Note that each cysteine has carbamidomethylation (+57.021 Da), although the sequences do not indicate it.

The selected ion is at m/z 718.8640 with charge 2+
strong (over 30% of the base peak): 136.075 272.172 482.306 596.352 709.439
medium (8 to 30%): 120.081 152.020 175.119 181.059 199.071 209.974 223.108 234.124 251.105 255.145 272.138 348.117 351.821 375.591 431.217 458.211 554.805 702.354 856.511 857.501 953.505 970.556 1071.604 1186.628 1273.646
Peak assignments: 175.119 (y1); 272.172 (y2); 482.306 (y4); 596.352 (y5); 709.439 (y6); 856.511 (y7); 970.556 (y8); 1071.604 (y9); 1186.628 (y10); 1273.646 (y11); 251.105 (b2); 255.145 (y2-NH3); 953.505 (y8-NH3); 348.117 (b3-H2O); 223.108 (a2); 120.081 (imm F); 136.075 (imm Y)
Best candidate: YSDTNFLNPIPR [0.99]
Modifications: none
Chemical formula: C65H97N17O20
Theoretical neutral mass: 1435.7096 Da
Precursor mass error: +2.7 ppm
Source protein: Cysteine-rich receptor kinase 2 (OLEA9_A100079, A0A8S0TE27)
Organism: Olea europaea
Neutral mass: 1435.713 Da

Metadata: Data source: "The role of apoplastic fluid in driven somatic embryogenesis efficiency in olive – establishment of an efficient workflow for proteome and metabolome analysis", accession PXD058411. This one is from Olea europaea subsp. europaea. Experimental condition: strain: cultivar Galega vulgar, embryogenic line; material: conditioned culture medium (secretome). Peptides were generated by digestion with trypsin. Run on Orbitrap Exploris 240.